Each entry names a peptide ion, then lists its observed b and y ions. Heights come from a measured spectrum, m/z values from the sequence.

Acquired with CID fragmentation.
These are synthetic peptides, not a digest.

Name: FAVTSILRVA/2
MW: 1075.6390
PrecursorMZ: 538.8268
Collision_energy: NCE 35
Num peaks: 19
189.123 8 y2
219.113 10 b2
318.181 10 b3
345.224 17 y3
419.229 8 b4
429.774 9 y8^2
444.769 61 b8^2
458.309 34 y4
465.293 3 y9^2
494.303 100 b9^2
506.261 18 b5
571.393 14 y5
619.345 10 b6
658.425 20 y6
732.429 10 b7
759.472 32 y7
858.541 16 y8
888.530 40 b8
987.599 2 b9

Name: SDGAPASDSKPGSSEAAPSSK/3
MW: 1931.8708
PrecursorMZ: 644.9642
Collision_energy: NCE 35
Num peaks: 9
260.088 4 b3
331.125 6 b4
509.246 1 y11^2
616.810 2 y13^2
674.323 1 y14^2
717.839 3 y15^2
753.358 1 y16^2
801.884 100 y17^2
865.913 7 y19^2

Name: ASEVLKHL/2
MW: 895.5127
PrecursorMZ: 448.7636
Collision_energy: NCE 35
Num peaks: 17
132.102 4 y1
159.076 14 b2
269.161 65 y2
288.119 24 b3
305.208 6 y5^2
369.729 54 y6^2
383.216 56 b7^2
387.187 24 b4
397.256 32 y3
413.245 100 y7^2
500.271 17 b5
510.340 69 y4
609.408 67 y5
628.366 4 b6
738.451 32 y6
765.425 8 b7
825.483 4 y7

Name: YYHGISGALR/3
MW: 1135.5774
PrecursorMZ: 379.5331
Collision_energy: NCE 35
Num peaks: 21
144.605 9 y2^2
175.119 4 y1
208.634 6 y4^2
252.150 53 y5^2
288.203 45 y2
308.692 4 y6^2
317.653 26 b5^2
327.134 2 b2
359.240 34 y3
361.169 21 b6^2
389.680 2 b7^2
405.733 15 y8^2
416.262 100 y4
425.198 6 b8^2
464.193 4 b3
487.264 57 y9^2
503.294 96 y5
521.214 6 b4
634.298 43 b5
721.330 6 b6
778.352 2 b7

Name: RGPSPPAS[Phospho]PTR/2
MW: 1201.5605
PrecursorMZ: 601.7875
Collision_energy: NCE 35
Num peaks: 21
175.119 3 y1
214.130 1 b2
276.167 1 y2
311.183 3 b3
373.219 56 y3
398.215 17 b4
415.681 2 b8^2
446.700 2 y8^2
464.208 2 b9^2
495.267 4 b5
514.732 3 b10^2
523.737 7 y10^2
540.218 4 y4
592.320 100 b6
611.255 2 y5
663.357 5 b7
708.308 2 y6
805.360 15 y7
830.356 5 b8
892.392 1 y8
1028.456 1 b10

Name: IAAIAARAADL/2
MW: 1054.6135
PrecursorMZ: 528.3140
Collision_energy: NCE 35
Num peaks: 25
185.128 14 b2
247.129 42 y2
256.166 22 b3
318.166 4 y3
334.216 1 b7^2
344.193 1 y7^2
369.250 26 b4
389.203 11 y4
400.735 2 y8^2
405.253 8 b9^2
436.253 8 y9^2
440.287 25 b5
462.767 61 b10^2
471.772 10 y10^2
511.324 16 b6
545.304 14 y5
616.341 42 y6
667.425 20 b7
687.378 85 y7
738.462 12 b8
800.462 19 y8
809.499 100 b9
871.500 36 y9
924.526 22 b10
942.537 5 y10

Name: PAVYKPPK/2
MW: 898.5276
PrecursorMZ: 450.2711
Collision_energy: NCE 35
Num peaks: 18
147.113 2 y1
169.097 74 b2
235.160 1 y4^2
244.166 5 y2
268.166 40 b3
328.692 1 b6^2
341.218 52 y3
366.226 15 y6^2
377.218 10 b7^2
401.745 23 y7^2
431.229 16 b4
469.313 17 y4
559.324 18 b5
632.377 75 y5
656.377 4 b6
731.445 100 y6
753.429 3 b7
802.482 27 y7

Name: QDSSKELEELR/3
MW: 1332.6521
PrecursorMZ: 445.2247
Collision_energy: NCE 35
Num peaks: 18
175.119 11 y1
244.093 6 b2
273.648 8 y4^2
288.203 30 y2
330.190 13 y5^2
331.125 4 b3
394.711 5 y6^2
417.246 59 y3
418.157 42 b4
459.214 9 b8^2
502.275 16 y8^2
545.791 26 y9^2
546.252 89 b5
580.278 4 b10^2
603.304 19 y10^2
659.372 100 y5
675.294 2 b6
788.378 2 b7

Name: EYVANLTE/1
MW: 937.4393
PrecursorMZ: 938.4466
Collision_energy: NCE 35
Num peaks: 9
362.192 2 y3
392.182 3 b3
463.219 3 b4
476.235 10 y4
547.272 19 y5
577.262 14 b5
646.341 18 y6
690.346 100 b6
791.393 72 b7

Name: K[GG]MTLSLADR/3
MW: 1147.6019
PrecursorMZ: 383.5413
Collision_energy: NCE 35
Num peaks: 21
175.119 3 y1
181.095 4 y3^2
187.596 2 b2^2
238.120 29 b3^2
281.153 37 y5^2
290.146 18 y2
294.662 9 b4^2
338.178 20 b5^2
361.183 100 y3
374.186 9 b2
394.720 23 b6^2
430.239 10 b7^2
453.739 2 y8^2
474.267 27 y4
475.233 12 b3
487.752 1 b8^2
561.299 15 y5
588.317 23 b4
674.383 1 y6
675.349 17 b5
788.433 3 b6

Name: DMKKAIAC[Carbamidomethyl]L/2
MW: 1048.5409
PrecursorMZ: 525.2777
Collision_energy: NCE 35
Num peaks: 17
247.075 3 b2
292.133 14 y2
363.170 8 y3
375.170 1 b3
379.715 2 b7^2
402.244 17 y7^2
459.730 43 b8^2
467.764 100 y8^2
476.254 2 y4
503.265 5 b4
547.291 2 y5
574.302 5 b5
675.386 14 y6
687.386 14 b6
758.423 15 b7
803.481 12 y7
918.454 3 b8

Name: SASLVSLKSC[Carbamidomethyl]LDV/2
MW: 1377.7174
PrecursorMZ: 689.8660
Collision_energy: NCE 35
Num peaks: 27
233.113 4 y2
246.108 2 b3
346.197 2 y3
359.193 5 b4
361.181 1 y6^2
393.740 1 b8^2
458.261 11 b5
506.228 3 y4
510.773 5 y9^2
517.271 2 b10^2
545.293 6 b6
567.315 4 y10^2
573.813 23 b11^2
593.260 12 y5
610.831 3 y11^2
631.326 100 b12^2
646.350 3 y12^2
658.377 15 b7
721.355 20 y6
786.472 7 b8
834.439 9 y7
873.504 3 b9
921.471 38 y8
1020.539 13 y9
1033.535 6 b10
1133.623 1 y10
1146.619 19 b11

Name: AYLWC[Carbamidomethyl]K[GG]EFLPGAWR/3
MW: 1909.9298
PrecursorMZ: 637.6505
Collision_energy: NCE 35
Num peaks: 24
235.108 5 b2
293.658 35 y5^2
348.192 6 b3
350.200 4 y6^2
361.198 1 y2
432.235 2 y3
489.257 11 y4
533.245 3 b7^2
534.271 8 b4
586.310 100 y5
606.779 12 b8^2
609.325 3 y9^2
663.321 42 b9^2
689.340 8 y10^2
694.302 6 b5
699.394 6 y6
711.847 1 b10^2
782.380 19 y11^2
838.922 23 y12^2
846.462 4 y7
936.440 2 b6
1065.482 1 b7
1212.551 2 b8
1325.635 8 b9